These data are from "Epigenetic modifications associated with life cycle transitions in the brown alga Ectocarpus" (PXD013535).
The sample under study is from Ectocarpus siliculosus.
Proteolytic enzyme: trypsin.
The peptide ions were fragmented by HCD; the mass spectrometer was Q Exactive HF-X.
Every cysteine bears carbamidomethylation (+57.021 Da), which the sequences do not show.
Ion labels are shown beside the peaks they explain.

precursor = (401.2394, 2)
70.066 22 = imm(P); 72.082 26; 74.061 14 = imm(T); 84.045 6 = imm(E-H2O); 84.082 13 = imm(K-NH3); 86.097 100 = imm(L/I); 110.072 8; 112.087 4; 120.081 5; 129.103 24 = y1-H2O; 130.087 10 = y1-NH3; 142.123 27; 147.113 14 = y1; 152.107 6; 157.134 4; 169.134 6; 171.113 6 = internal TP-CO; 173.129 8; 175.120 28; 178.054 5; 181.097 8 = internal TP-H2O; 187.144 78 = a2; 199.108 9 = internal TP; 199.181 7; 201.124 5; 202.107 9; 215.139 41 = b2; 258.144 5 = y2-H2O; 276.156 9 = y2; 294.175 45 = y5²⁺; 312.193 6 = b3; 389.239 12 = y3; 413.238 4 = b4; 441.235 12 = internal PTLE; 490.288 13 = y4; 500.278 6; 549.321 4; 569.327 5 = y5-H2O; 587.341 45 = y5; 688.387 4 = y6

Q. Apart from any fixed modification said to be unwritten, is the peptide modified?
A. No reportable modification.

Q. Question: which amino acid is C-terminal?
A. Lysine, written K.

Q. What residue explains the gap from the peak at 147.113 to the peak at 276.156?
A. The gap comes to 129.043. The residue that fits is glutamate (E), residue mass 129.043.

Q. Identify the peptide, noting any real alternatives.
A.
1) ITPTLEK: 0.99

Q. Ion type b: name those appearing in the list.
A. b2, b3 and b4.

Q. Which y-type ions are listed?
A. y1, y2, y3, y4, y5 and y6.